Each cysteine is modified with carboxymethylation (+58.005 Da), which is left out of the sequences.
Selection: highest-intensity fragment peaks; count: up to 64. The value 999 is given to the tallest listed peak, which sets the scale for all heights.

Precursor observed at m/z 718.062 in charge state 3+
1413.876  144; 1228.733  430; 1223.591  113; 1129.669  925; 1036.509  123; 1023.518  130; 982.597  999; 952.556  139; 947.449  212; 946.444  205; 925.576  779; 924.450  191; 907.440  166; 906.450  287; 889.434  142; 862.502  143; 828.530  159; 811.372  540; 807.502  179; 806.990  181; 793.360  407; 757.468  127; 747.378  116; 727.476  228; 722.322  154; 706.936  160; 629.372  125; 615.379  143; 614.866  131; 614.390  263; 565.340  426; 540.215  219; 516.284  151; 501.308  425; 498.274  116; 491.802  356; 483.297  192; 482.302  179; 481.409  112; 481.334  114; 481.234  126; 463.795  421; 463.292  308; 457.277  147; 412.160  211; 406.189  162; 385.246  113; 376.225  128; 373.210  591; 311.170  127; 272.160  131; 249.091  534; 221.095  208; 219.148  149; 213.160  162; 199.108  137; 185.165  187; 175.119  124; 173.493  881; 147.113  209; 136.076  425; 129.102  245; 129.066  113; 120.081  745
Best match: M(+15.99)TYQSIAIVFGPTLLKPEK
Confidence: 99%
Elemental formula: C100H162N22O28S
Calculated monoisotopic mass: 2151.1650 Da
Explained intensity: 72%
Backbone bonds with an ion: 15 of 18
Protein match: Rho GTPase-activating protein 12 (ARHGAP12, Q8IWW6)
Position in protein: 799-817
Protein's organism: Homo sapiens
Peak annotations:
120.08  immonium F
129.10  y1-H2O
136.08  immonium Y
147.11  y1
185.17  int. IV-CO
199.11  int. PT
213.16  int. IV
221.10  a2
249.09  b2
272.16  int. SIA
373.21  y3
385.25  int. SIAI
412.16  b3
463.29  y8²⁺
483.30  y4-H2O
491.80  y9²⁺
501.31  y4
540.22  b4
565.34  y10²⁺
614.39  y5
614.87  y11²⁺
706.94  y13²⁺
722.32  b6-H2O
727.48  y6
793.36  b7-H2O
806.99  y15²⁺
811.37  b7
828.53  y7
862.50  y16-NH3²⁺
906.45  b8-H2O
907.44  b8-NH3
924.45  b8
925.58  y8
952.56  y17²⁺
982.60  y9
1023.52  b9
1129.67  y10
1228.73  y11

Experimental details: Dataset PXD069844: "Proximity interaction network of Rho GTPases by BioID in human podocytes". The sample comes from Homo sapiens. Sample conditions: material: immortalized podocytes, streptavidin pulldown; treatment: BioID bait Rac1; genotype: nucleotide-free mutant. The digesting enzyme was trypsin. Instrument = Orbitrap Fusion.